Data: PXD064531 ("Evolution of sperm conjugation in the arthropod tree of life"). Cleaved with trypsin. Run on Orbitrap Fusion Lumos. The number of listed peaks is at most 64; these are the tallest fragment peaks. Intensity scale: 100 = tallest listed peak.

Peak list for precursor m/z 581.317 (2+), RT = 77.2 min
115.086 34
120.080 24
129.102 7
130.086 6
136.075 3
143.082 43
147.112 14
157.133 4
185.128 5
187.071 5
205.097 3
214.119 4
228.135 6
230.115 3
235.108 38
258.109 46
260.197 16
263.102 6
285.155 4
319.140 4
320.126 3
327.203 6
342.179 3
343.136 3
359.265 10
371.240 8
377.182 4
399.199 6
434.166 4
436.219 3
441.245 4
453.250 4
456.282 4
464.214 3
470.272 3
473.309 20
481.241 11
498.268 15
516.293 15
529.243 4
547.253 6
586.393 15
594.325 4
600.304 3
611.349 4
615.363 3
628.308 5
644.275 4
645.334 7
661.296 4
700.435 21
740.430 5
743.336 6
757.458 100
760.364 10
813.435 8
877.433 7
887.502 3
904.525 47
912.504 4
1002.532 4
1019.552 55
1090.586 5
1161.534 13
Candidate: AADFGNLNVLK 99%
Protein match: Cytosol aminopeptidase domain-containing protein (g.27273, A0A1B6GLC1)
Fragment ions:
* 115.09 = a2
* 120.08 = Imm-F
* 129.10 = y1-H2O
* 130.09 = y1-NH3
* 143.08 = b2
* 147.11 = y1
* 187.07 = internal AD
* 205.10 = internal FG
* 214.12 = internal NV
* 228.14 = internal NL
* 230.12 = a3
* 235.11 = internal DF-CO
* 258.11 = b3
* 260.20 = y2
* 263.10 = internal DF
* 285.16 = internal GNL
* 319.14 = internal FGN
* 320.13 = internal DFG
* 327.20 = internal LNV
* 342.18 = internal NLN
* 359.27 = y3
* 399.20 = internal GNLN
* 434.17 = internal DFGN
* 441.25 = internal NLNV
* 456.28 = y4-NH3
* 473.31 = y4
* 586.39 = y5
* 700.44 = y6
* 740.43 = y7-NH3
* 757.46 = y7
* 887.50 = y8-NH3
* 904.53 = y8
* 1002.53 = y9-NH3
* 1019.55 = y9
* 1090.59 = y10